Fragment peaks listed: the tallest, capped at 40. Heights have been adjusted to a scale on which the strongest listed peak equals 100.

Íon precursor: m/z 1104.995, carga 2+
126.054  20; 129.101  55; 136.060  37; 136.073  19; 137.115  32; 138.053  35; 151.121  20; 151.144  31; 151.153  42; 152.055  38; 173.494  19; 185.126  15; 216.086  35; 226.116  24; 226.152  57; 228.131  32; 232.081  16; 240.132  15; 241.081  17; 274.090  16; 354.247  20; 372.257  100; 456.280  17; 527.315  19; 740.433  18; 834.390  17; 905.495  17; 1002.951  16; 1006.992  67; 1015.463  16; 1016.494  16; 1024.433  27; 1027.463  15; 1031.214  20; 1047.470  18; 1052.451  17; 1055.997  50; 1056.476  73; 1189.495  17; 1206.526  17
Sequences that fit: not identified

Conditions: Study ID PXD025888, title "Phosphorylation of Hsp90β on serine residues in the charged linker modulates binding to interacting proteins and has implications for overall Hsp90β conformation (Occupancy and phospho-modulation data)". The sample was sourced from Homo sapiens. These spectra were measured on Orbitrap Fusion.